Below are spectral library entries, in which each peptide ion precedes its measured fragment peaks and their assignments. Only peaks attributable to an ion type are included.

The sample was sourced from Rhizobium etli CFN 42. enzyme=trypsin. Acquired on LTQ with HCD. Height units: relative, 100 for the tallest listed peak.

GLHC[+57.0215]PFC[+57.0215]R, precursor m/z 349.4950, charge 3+
110.07	50	imm. H
120.08	38	imm. F
133.04	13	imm. C(cam)
143.12	16	a2
158.09	8	y1-NH3
175.12	35	y1
251.15	7	int. LH
270.10	6	int. HC[+57.0215]-CO
290.16	15	b3-H2O
298.10	17	int. HC[+57.0215]
308.11	3	int. FC[+57.0215]
308.17	24	b3
318.12	21	y2-NH3
335.15	100	y2
411.18	4	int. LHC[+57.0215]
438.69	4	y6^2
440.21	11	a4
468.20	15	b4
482.22	33	y3
579.27	27	y4
739.30	10	y5
Estimated probability: 99%

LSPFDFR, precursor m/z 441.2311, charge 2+
120.08	27	imm. F
157.10	3	int. SP-CO
158.09	8	y1-NH3
167.08	5	int. SP-H2O
173.13	41	a2
175.12	28	y1
185.09	5	int. SP
201.12	24	b2
217.13	27	int. PF-CO
245.13	9	int. PF
322.19	100	y2
341.17	97	y5^2
360.16	18	int. PFD
384.69	5	y6^2
437.22	31	y3
584.29	67	y4
681.34	79	y5
768.37	13	y6
Estimated probability: 99%

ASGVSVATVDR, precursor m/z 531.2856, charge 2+
131.08	6	a2
158.09	3	y1-NH3
159.08	8	b2
175.12	35	y1
198.09	22	b3-H2O
216.10	6	b3
244.13	4	int. SGV
287.17	25	a4
315.17	7	b4
384.19	5	b5-H2O
389.22	4	y3
490.27	14	y4
561.30	43	y5
660.37	19	y6
729.39	3	y7-H2O
747.40	100	y7
846.47	6	y8
903.49	20	y9
Estimated probability: 99%

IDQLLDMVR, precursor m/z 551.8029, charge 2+
175.12	50	y1
201.12	30	a2
229.12	37	b2
357.18	54	b3
405.23	30	y3
428.74	33	y7-H2O^2
470.26	11	b4
520.26	61	y4
633.34	100	y5
746.43	74	y6
857.46	20	y7-NH3
874.49	52	y7
972.48	11	y8-NH3
989.51	79	y8
Estimated probability: 99%

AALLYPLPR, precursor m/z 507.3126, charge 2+
115.09	8	a2
136.08	19	imm. Y
143.08	9	b2
175.12	20	y1
199.18	17	int. LL-CO
211.15	14	int. PL
227.18	14	int. LL
241.66	4	y4^2
249.16	6	int. LY-CO
255.15	8	y2-NH3
256.17	51	b3
272.17	7	y2
277.16	3	int. LY
298.21	6	int. ALL
323.19	7	y5^2
341.26	7	a4
369.25	9	b4
374.21	8	int. LYP
385.26	5	y3
482.31	100	y4
487.30	5	int. LLYP
645.37	85	y5
758.46	50	y6
871.54	12	y7
Estimated probability: 99%